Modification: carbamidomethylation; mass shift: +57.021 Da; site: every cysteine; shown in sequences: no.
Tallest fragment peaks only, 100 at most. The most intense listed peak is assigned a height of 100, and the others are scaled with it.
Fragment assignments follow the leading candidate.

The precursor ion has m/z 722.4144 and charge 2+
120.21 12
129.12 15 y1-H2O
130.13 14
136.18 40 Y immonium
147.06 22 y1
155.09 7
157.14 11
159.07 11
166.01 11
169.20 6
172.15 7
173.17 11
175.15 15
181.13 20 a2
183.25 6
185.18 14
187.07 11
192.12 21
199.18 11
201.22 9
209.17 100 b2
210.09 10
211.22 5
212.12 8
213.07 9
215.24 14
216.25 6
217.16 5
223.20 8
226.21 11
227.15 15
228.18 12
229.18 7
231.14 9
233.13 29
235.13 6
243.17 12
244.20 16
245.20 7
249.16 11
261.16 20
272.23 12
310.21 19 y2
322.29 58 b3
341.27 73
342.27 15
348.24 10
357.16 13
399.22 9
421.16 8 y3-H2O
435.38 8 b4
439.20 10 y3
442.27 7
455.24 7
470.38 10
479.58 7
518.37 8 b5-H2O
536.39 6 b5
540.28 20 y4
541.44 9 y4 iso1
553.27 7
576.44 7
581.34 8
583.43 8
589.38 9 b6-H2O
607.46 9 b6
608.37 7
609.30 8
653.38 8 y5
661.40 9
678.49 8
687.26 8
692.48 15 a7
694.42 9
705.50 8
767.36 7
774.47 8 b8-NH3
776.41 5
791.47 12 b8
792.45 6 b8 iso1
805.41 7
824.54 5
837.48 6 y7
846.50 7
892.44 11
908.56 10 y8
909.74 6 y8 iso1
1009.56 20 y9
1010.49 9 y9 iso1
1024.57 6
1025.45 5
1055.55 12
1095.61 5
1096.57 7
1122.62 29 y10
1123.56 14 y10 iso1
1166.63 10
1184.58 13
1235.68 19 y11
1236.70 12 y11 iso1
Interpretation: AHILTALAITEYK
Confidence: confident, 99%
Also possible: none close
Formula: C67H110N16O19
Monoisotopic mass: 1442.8133 Da
Mass error: +0.6 ppm
Explained intensity: 42%
Bond coverage: 10 of 12
Taxon: Homo sapiens
Measured neutral mass: 1442.814 Da
Stretches of unproven order: A1-H2, L7-A8

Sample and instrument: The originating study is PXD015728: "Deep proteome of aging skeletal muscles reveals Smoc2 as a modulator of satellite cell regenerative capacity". The sample material stems from Homo sapiens. Cleaved with trypsin. MS instrument: Orbitrap Fusion Lumos. Fragment m/z values are accurate only to about 0.5.